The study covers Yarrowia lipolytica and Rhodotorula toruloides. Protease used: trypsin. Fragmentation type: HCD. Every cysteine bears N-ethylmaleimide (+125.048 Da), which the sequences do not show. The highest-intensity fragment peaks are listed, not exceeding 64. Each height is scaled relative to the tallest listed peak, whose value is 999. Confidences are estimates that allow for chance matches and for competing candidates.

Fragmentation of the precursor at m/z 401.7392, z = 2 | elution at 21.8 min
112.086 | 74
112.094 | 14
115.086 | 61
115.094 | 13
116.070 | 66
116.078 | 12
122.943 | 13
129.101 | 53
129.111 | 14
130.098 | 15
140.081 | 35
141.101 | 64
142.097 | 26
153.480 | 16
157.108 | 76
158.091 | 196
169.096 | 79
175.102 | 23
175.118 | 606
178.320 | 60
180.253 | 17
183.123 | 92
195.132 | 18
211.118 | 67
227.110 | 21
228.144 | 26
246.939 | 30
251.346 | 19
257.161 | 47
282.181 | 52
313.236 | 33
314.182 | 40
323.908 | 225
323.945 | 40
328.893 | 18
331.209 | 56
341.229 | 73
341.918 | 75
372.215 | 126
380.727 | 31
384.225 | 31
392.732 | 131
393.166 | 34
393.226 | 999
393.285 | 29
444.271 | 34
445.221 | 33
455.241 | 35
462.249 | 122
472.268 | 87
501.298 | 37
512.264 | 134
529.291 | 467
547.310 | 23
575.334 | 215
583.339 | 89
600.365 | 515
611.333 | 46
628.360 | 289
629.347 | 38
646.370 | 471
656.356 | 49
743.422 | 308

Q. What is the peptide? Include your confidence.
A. RAIMGVR
Probability: 0.99

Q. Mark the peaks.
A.
| m/z | ion |
|---|---|
| 175.118 | y1 |
| 331.209 | y3 |
| 462.249 | y4 |
| 575.334 | y5 |
| 646.370 | y6 |
| 228.144 | b2 |
| 341.229 | b3 |
| 472.268 | b4 |
| 529.291 | b5 |
| 628.360 | b6 |
| 157.108 | y1-H2O |
| 158.091 | y1-NH3 |
| 257.161 | y2-NH3 |
| 314.182 | y3-NH3 |
| 445.221 | y4-NH3 |
| 629.347 | y6-NH3 |
| 211.118 | b2-NH3 |
| 455.241 | b4-NH3 |
| 512.264 | b5-NH3 |
| 611.333 | b6-NH3 |
| 129.111 | a1 |
| 313.236 | a3 |
| 501.298 | a5 |
| 600.365 | a6 |
| 392.732 | prec-H2O^2 |
| 393.226 | prec-NH3^2 |
| 112.086 | imm R-NH3 |

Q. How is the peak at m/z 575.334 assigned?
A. The signal at m/z 575.334 is annotated y5: the last 5 residues (IMGVR), charge 1+.

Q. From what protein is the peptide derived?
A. RHTO0S18e00298g1_1 (RHTO0S_18e00298g, A0A061BES9, Rhodotorula toruloides), residues 304 to 310; number of other genes with the same peptide: 3.